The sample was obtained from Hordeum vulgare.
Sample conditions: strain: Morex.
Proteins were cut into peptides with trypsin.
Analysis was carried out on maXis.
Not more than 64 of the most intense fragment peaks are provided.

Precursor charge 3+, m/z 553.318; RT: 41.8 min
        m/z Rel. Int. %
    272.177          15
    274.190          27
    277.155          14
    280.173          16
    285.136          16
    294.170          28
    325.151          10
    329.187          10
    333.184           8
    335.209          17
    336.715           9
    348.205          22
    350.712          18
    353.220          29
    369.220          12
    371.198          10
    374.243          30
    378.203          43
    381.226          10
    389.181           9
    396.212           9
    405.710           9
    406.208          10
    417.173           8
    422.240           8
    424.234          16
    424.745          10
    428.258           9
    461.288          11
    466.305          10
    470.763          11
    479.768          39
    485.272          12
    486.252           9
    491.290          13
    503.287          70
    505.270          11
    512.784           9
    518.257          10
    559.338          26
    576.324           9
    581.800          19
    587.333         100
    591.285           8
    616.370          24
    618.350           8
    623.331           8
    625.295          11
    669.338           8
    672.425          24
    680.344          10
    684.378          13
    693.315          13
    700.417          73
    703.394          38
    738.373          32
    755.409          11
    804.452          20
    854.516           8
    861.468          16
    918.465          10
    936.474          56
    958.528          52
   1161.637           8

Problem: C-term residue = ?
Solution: K, that is, lysine.

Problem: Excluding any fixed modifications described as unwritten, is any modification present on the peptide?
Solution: Yes. The peptide carries the following: cyclisation to pyroglutamate on the N-terminus.

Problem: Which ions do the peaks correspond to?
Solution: y4 (374.24); y5 +E (503.29); y6 +I (616.37); y7 +S (703.39); y8 +T (804.45); y9 +G (861.47); y10 +P (958.53); y10(2+) (479.77); b3 +[Gln->pyro-Glu]-QKL (353.22); b5 +PH (587.33); b5(2+) (294.17); b6 +L (700.42); b6(2+) (350.71); y5-H2O (485.27); y5-NH3 (486.25); y9-H2O(2+) (422.24); y10-H2O(2+) (470.76); b3-H2O (335.21); b10-H2O(2+) (512.78); a5 (559.34); a6 (672.43); internal LPH (348.21); internal LPHL (461.29)

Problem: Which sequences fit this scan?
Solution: [Gln->pyro-Glu]-QKLPHLPGTSIEGVAK, probability 0.99

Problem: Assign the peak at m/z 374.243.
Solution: The ion at m/z 374.243 is y4, corresponding to the last 4 residues (GVAK), charge 1+.

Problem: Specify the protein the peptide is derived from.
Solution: transketolase (LOC123411953, A0A8I6Y879), residues 606 to 621 (not unique: other genes encoding it, 1).

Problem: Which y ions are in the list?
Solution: y4, y5, y6, y7, y8, y9 and y10.

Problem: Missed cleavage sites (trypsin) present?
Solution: 1; cleavage was missed after K2.